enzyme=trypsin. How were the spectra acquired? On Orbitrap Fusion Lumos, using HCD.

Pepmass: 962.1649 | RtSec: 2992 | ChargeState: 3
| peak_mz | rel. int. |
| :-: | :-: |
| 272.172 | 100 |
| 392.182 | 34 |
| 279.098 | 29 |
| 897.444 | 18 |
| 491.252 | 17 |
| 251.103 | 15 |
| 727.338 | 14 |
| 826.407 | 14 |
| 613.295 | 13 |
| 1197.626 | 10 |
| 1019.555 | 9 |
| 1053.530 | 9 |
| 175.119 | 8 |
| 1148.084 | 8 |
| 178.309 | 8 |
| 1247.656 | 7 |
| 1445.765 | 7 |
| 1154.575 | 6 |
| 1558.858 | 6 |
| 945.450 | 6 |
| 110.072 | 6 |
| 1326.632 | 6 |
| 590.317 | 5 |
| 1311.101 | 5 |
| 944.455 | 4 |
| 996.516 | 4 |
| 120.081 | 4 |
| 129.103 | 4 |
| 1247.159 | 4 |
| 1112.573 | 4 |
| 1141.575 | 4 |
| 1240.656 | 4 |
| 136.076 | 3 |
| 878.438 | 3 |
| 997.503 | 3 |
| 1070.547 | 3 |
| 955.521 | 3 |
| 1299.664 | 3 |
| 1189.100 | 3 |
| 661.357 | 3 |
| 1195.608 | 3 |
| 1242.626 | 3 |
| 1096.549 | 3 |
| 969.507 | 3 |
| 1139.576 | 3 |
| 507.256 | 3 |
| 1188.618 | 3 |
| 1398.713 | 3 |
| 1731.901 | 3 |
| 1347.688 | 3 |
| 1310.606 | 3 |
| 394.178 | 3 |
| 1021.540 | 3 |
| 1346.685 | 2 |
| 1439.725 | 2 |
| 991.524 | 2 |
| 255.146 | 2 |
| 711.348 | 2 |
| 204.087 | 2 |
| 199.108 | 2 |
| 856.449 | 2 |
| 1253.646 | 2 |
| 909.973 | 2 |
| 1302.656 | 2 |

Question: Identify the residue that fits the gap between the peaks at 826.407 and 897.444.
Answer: gap=71.037; residue=alanine (A); residue mass=71.037

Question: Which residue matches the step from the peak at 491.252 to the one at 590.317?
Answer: The match is valine (V): gap 99.065, residue mass 99.068.

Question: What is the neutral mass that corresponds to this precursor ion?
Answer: Taking the proton mass 1.00728 off the m/z and then multiplying by 3 gives 2883.473 Da.

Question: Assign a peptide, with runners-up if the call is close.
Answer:
- DYLVVATTRPETVLGDTGVAVNPEDPR	almost certain

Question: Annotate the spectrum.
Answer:
imm(Y) 136.076
y1 175.119
a2 251.103
y2-NH3 255.146
y2 272.172
b2 279.098
b3 392.182
b4 491.252
b5 590.317
y5 613.295
b6 661.357
y6 727.338
y7 826.407
y8 897.444
y9 996.516
b9 1019.555
y10 1053.530
y21²⁺ 1112.573
y22-NH3²⁺ 1139.576
y22²⁺ 1148.084
y11 1154.575
y23-H2O²⁺ 1188.618
y23-NH3²⁺ 1189.100
y23²⁺ 1197.626
y24²⁺ 1247.159
y24²⁺ 13C 1247.656
y13 1326.632
y14 1439.725
b13 1445.765
b14 1558.858